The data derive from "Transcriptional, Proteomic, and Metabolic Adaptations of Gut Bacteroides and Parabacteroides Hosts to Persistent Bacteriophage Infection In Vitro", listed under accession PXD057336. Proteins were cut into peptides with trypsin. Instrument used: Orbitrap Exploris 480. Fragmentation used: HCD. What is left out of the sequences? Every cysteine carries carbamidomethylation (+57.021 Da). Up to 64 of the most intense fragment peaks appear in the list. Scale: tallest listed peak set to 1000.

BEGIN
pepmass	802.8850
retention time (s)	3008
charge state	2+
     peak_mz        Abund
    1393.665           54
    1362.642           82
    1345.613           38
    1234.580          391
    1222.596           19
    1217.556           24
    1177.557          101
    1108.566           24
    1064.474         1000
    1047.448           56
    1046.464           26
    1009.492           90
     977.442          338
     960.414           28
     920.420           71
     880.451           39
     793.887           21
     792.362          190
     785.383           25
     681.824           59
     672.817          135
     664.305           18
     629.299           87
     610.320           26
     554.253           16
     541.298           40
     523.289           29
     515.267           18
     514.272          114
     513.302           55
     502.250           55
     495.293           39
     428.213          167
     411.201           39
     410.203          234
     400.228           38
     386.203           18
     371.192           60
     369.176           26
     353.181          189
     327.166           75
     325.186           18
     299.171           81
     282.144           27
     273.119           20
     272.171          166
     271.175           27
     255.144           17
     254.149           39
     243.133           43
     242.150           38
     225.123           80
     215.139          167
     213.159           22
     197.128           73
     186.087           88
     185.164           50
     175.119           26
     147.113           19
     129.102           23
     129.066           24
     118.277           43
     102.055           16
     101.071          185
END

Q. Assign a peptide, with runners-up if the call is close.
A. EIQGISGQYDNQPR
Estimated probability: 0.99
Runners-up: -

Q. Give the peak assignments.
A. 1064.474 = y9; 1234.580 = y11; 977.442 = y8; 410.203 = b4-18; 792.362 = y6; 353.181 = b3-18; 101.071 = Q immonium; 428.213 = b4; 215.139 = a2; 272.171 = y2; 672.817 = y12-18^2+; 514.272 = y4; 1177.557 = y10; 186.087 = internal QG; 629.299 = y5; 1362.642 = y12; 299.171 = internal IQG; 225.123 = b2-18; 920.420 = y7; 371.192 = b3; 681.824 = y12^2+; 1047.448 = y9-17; 513.302 = a5; 243.133 = b2; 541.298 = b5; 400.228 = y3; 242.150 = internal IQ; 1345.613 = y12-17; 523.289 = b5-18; 960.414 = y8-17; 610.320 = b6-18; 175.119 = y1; 1046.464 = y9-18; 1217.556 = y11-17; 793.887 = precursor-18^2+; 273.119 = internal SGQ; 386.203 = internal QGIS; 255.144 = y2-17; 102.055 = a1
Looks chimeric with: IVGNNVEYQQTAAAK/2 at m/z 803.41, with 147.113 = y1; 213.159 = b2; 880.451 = y8; 1009.492 = y9; 1108.566 = y10; 1222.596 = y11; 1393.665 = y13